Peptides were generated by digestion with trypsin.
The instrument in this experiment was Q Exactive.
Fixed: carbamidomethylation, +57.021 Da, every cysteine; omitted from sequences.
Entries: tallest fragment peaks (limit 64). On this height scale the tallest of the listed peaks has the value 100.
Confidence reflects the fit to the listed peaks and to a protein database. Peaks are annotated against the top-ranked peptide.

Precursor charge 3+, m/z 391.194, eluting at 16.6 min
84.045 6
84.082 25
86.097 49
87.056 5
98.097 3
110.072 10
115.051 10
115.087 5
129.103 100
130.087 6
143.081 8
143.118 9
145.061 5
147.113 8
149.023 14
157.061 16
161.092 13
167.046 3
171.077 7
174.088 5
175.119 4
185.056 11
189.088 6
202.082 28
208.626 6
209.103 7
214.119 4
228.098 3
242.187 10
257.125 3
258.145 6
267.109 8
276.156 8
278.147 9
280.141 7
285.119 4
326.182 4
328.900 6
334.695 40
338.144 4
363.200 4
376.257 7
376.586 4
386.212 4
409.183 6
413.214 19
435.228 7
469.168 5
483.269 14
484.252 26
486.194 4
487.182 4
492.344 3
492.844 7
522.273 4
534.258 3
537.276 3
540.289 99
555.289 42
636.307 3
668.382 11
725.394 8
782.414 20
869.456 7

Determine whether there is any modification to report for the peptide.
No reportable modification.

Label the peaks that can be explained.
{"y1 +K": 147.113, "y2 +E": 276.156, "y3 +H": 413.214, "y4 +A": 484.252, "y5 +A": 555.289, "y5++": 278.147, "y6 +L": 668.382, "y6++": 334.695, "y7 +G": 725.394, "y7++": 363.200, "y8 +G": 782.414, "y9 +S": 869.456, "y9++": 435.228, "b2 +SN": 202.082, "y1-H2O": 129.103, "y1-NH3": 130.087, "y2-H2O": 258.145, "y5-H2O": 537.276, "y6-NH3++": 326.182, "y11-NH3++": 534.258, "b2-NH3": 185.056, "b3-H2O": 285.119, "b6-H2O": 486.194, "b6-NH3": 487.182, "a2": 174.088, "int(GG)": 115.051, "int(AA-CO)": 115.087, "int(AA)": 143.081, "int(SG)": 145.061, "int(TS-CO)": 161.092, "int(TS-H2O)": 171.077, "int(TS)": 189.088, "int(AH)": 209.103, "int(HE)": 267.109, "int(AAH)": 280.141, "int(AHE)": 338.144, "int(AAHE)": 409.183, "imm(E-H2O)": 84.045, "imm(K-NH3)": 84.082, "imm(L/I)": 86.097, "imm(N)": 87.056, "imm(H)": 110.072}

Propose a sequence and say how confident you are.
* SNTSGGLAAHEK, very high

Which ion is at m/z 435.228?
m/z 435.228 is identified as y9++, representing the last 9 residues (SGGLAAHEK), charge 2+.

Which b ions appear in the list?
b2.